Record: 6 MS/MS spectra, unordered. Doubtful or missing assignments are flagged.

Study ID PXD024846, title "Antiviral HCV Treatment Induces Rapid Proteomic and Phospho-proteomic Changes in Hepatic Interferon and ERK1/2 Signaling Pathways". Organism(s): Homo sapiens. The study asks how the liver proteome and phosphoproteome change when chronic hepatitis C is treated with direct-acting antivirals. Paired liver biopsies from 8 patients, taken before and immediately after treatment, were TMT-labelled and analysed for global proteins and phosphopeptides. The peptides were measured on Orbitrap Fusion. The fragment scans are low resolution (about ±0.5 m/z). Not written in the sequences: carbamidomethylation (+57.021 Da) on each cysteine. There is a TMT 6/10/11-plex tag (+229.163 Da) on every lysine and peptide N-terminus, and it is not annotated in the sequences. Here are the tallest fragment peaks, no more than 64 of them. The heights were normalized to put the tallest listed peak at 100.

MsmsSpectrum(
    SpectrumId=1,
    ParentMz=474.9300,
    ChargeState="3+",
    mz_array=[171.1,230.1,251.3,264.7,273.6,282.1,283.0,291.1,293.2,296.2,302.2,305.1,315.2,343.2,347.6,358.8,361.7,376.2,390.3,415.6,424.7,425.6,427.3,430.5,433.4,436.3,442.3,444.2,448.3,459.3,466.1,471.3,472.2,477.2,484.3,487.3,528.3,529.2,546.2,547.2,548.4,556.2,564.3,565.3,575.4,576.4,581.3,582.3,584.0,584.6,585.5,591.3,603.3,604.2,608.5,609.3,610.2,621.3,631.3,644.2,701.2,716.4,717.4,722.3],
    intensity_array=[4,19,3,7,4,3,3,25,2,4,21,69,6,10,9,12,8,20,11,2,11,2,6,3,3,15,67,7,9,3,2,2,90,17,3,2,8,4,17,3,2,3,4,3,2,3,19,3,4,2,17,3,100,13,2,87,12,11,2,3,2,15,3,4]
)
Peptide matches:
- IEHLGS[Phospho]TK	95%
Organism: Homo sapiens
Precursor neutral mass: 1421.768 Da
Order taken from the database: none
Peak assignments:
y3-H3PO4++ 273.6
y4-H3PO4++ 302.2
b3++ 305.1
a1 315.2
b1 343.2
y5-H3PO4++ 358.8
b4++ 361.7
y1 376.2
b5++ 390.3
b6-H3PO4++ 424.7
y6-H3PO4++ 427.3
parent-H3PO4+++ 442.3
a2 444.2
b2 472.2
y2 477.2
y3-H3PO4 546.2
y3-H3PO4 13C 547.2
a3 581.3
b3-H2O 591.3
y4-H3PO4 603.3
y4-H3PO4 13C 604.2
b3 609.3
b3 13C 610.2
y3 644.2
y4 701.2
y5-H3PO4 716.4
y5-H3PO4 13C 717.4
b4 722.3

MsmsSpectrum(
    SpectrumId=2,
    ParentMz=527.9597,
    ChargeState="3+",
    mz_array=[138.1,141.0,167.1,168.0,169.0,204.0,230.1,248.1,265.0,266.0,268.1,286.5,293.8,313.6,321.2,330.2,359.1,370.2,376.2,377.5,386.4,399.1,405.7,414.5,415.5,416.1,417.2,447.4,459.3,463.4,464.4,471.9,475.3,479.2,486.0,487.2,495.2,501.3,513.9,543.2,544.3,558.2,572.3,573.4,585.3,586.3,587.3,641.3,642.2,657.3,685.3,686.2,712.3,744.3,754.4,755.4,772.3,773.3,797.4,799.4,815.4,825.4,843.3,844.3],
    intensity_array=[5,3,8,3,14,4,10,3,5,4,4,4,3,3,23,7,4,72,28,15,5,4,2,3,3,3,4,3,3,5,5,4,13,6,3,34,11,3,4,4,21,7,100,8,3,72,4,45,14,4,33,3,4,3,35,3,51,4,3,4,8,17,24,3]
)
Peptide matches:
- EGAVVSAPS[Phospho]VK	99%
Organism: Homo sapiens
Precursor neutral mass: 1580.857 Da
Order taken from the database: P8-S9
Peak assignments:
y4-H3PO4++ 321.2
b1 359.1
y4++ 370.2
y1 376.2
y5++ 405.7
b2 416.1
a3 459.3
y2 475.3
b3 487.2
parent-H3PO4+++ 495.2
y3-H3PO4 544.3
b4 586.3
b4 13C 587.3
y4-H3PO4 641.3
b5 685.3
b5 13C 686.2
b6-H2O 754.4
b6-H2O 13C 755.4
b6 772.3
b6 13C 773.3
y6-H3PO4 799.4
a7 815.4
b7-H2O 825.4
b7 843.3
b7 13C 844.3

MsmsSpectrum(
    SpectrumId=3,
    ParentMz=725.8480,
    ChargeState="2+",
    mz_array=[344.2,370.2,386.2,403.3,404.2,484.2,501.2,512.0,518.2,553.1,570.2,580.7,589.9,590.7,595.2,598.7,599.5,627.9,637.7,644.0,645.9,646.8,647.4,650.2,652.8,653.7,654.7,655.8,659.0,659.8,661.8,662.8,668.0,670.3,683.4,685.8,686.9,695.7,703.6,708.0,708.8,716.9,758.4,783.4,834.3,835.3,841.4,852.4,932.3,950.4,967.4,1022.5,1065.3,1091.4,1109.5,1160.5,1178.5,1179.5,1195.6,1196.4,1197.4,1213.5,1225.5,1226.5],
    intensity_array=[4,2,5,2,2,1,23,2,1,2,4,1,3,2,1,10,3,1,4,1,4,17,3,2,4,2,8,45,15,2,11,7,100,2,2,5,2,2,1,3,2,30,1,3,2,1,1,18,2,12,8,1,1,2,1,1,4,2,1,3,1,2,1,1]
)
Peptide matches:
- RDS[Phospho]LGTYSSR	45%
- RDSLGTYSS[Phospho]R	40%
- RDSLGTYS[Phospho]SR	10%
Localization is not certain.
Organism: Homo sapiens
Precursor neutral mass: 1449.681 Da
Peak assignments (best match):
b1 386.2
b2 501.2
b3-H3PO4 570.2
b9-H3PO4++ 589.9
b3-H2O 650.2
b4-H3PO4 683.4
parent-H2O++ 716.9
y7 783.4
y8-H3PO4 852.4
y8 950.4
y9-H3PO4 967.4
b9-H3PO4 1178.5
b9-H3PO4 13C 1179.5

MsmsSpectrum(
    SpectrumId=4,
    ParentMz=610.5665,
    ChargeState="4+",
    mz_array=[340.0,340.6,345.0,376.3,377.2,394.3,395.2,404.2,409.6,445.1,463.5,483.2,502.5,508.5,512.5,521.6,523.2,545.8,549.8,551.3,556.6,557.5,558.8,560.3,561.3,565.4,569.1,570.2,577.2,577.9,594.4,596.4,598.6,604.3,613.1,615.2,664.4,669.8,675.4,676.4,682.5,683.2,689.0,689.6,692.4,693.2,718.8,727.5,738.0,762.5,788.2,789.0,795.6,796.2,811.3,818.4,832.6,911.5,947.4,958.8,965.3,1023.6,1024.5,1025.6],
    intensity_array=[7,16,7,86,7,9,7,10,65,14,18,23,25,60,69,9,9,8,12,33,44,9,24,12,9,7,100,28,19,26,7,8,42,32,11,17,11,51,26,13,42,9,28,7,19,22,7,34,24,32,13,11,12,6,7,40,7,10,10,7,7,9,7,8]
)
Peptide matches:
- LAM[Oxidation]QEFM[Oxidation]ILPVGAS[Phospho]SFK	50%
- LAM[Oxidation]QEFM[Oxidation]ILPVGASS[Phospho]FK	45%
Localization is not certain.
Organism: Homo sapiens
Precursor neutral mass: 2438.237 Da
Peak assignments (best match):
y1 376.3
y1 13C 377.2
y2 523.2
y8++ 551.3
y9-H3PO4++ 558.8
b8-H2O++ 604.3
y10++ 664.4
b9++ 669.8
y11++ 738.0
y12-H3PO4++ 762.5
b12++ 796.2
y12++ 811.3
b5 818.4
b6-H2O 947.4
b15++ 958.8
b6 965.3
b16-H2O++ 1023.6

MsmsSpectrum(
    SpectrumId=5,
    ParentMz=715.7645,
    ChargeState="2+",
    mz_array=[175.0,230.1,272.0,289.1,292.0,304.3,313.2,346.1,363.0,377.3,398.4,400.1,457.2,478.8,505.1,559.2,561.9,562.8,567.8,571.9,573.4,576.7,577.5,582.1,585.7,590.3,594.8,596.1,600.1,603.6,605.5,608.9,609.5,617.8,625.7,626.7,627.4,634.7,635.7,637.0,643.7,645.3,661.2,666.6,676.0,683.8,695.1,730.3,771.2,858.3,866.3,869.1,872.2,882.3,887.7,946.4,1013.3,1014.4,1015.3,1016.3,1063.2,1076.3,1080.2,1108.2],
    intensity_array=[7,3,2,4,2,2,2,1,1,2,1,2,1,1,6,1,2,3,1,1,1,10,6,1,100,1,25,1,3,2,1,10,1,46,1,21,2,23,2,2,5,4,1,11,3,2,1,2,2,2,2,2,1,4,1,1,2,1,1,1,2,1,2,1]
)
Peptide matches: no peptide assigned
Precursor neutral mass: 1429.514 Da

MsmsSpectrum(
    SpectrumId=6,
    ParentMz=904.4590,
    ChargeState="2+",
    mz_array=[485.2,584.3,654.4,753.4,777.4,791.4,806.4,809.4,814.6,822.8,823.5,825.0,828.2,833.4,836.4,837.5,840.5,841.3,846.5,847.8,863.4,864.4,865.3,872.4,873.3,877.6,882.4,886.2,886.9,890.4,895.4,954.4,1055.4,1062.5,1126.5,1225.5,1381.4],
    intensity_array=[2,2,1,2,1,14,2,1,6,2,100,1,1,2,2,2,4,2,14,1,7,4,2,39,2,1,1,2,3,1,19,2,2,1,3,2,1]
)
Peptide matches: not identified
Precursor neutral mass: 1806.903 Da